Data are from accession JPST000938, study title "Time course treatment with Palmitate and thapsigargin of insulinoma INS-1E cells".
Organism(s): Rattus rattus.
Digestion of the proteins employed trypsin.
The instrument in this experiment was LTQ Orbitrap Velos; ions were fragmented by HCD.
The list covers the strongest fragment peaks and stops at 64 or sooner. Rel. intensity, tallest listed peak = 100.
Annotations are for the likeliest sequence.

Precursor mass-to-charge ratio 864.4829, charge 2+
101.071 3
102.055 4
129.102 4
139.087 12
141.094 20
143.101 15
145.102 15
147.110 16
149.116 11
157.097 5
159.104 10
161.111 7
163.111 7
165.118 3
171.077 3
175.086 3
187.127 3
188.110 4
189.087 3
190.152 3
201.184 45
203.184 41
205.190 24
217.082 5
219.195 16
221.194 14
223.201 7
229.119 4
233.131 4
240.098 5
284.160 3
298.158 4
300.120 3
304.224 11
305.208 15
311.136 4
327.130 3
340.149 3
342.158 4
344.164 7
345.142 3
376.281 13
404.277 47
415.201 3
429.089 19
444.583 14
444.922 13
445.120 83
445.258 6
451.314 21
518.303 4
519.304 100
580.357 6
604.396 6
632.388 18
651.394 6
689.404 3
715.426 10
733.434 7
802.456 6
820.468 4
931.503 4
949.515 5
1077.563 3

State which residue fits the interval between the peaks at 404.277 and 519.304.
The gap equals 115.027 and corresponds to aspartate (D), which has a residue mass of 115.027.

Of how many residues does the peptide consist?
The peptide has 10 residues.

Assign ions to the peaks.
101.071 immonium Q | 102.055 immonium E | 305.208 whole tag | 327.130 int(SEQ-H2O) | 345.142 int(SEQ) | 376.281 a1 | 404.277 b1 | 451.314 y1 | 519.304 b2 | 580.357 y2 | 604.396 a3 | 632.388 b3 | 651.394 y3 | 715.426 b4-H2O | 733.434 b4 | 802.456 b5-H2O | 820.468 b5 | 931.503 b6-H2O | 949.515 b6 | 1077.563 b7

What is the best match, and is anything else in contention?
(itraq8)-VDLTSEQAEK(itraq8)
Certainty: confident
Alternative assignments: none

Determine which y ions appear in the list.
y1, y2 and y3.